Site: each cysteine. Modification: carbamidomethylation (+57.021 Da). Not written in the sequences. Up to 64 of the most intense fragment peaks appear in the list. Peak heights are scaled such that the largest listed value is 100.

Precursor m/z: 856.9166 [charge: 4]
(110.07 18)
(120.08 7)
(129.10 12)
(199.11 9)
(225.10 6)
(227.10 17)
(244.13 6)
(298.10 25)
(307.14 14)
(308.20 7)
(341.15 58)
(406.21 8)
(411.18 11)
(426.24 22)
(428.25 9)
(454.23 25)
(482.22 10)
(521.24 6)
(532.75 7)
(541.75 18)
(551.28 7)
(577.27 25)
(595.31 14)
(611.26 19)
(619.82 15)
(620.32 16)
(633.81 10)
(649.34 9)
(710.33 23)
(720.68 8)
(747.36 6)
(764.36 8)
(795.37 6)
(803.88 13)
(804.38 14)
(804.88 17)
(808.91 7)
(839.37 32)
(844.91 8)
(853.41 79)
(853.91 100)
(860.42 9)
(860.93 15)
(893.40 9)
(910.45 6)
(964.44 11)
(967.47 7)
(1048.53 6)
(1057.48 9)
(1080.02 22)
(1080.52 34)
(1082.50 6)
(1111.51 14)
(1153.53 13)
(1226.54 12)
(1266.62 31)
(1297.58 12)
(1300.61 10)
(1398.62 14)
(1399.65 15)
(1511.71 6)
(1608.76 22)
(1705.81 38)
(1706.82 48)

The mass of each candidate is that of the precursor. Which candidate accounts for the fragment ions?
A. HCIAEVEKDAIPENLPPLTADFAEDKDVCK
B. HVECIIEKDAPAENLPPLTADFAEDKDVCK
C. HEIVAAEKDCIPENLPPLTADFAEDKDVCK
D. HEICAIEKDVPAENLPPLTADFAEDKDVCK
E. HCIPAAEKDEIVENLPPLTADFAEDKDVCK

Option A, HCIAEVEKDAIPENLPPLTADFAEDKDVCK. Count the b and y ions that match: 32 for A, 19 for B, 23 for C, 20 for D and 22 for E.

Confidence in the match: firm
Matched peaks:
y15 2+ isotope 853.91
y15 2+ 853.41
internal-PEN 341.15
y15 isotope 1706.82
y15 1705.81
y19 2+ isotope 1080.52
b7 839.37
b11 1266.62
a4 454.23
b10 2+ 577.27
b2 298.10
b6 710.33
y14 1608.76
y19 2+ 1080.02
b5 611.26
b9 2+ 541.75
imm H 110.07
internal-PE 227.10
y14 2+ 804.88
y12 isotope 1399.65
b15 2+ isotope 860.93
internal-PPLTAD 595.31
b14 2+ isotope 804.38
y12 1398.62
y2 307.14
y9 1111.51
b10 1153.53
b14 2+ 803.88
y11 1297.58
y1-H2O 129.10
y10 1226.54
b3 411.18
y8 964.44
b11 2+ 633.81
b4 482.22
y7 893.40
b15 2+ 860.42
y5 649.34
internal-KDAI 428.25
internal-PE-CO 199.11
y3 406.21
y6 764.36
b8 967.47
internal-LPP 308.20
b9-H2O 2+ 532.75
imm F 120.08
internal-PENLP 551.28
y4 521.24
y13 1511.71
b9 1082.50
internal-KD 244.13
b14-NH3 2+ 795.37